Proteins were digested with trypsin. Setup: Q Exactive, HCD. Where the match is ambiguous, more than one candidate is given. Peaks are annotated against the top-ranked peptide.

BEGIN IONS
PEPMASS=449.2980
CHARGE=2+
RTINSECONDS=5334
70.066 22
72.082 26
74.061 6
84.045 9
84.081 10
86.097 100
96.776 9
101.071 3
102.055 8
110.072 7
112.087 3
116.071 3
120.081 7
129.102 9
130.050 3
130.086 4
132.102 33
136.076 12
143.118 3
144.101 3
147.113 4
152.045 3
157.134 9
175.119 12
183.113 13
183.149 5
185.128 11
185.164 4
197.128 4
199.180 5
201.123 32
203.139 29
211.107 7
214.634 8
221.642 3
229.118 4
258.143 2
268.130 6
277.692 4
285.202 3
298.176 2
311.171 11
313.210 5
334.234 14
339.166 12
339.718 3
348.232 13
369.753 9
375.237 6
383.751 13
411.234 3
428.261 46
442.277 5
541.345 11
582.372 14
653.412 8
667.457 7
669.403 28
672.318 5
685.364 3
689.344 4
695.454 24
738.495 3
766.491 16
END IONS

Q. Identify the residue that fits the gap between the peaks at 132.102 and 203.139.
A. Subtraction gives 71.037, which matches the residue mass of alanine (A) (71.037).

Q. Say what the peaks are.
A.
mz,ion
132.102,y1+
203.139,y2+
285.202,b2+
582.372,b5+
695.454,b6+
348.232,b6++
766.491,b7+
383.751,b7++
185.128,y2-H2O+
339.718,b6-NH3++
375.237,b7-NH3++
667.457,a6+
738.495,a7+
183.113,internal-TV-H2O
201.123,internal-TV
298.176,internal-PTV
70.066,imm P
72.082,imm V
74.061,imm T
84.081,imm K-NH3
86.097,imm L/I
112.087,imm R-NH3

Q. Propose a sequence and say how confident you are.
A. {"KRPTVLAL": "98%"}

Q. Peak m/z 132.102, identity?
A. You are looking at y1+ at m/z 132.102, which corresponds to the last residue (L), charge 1+.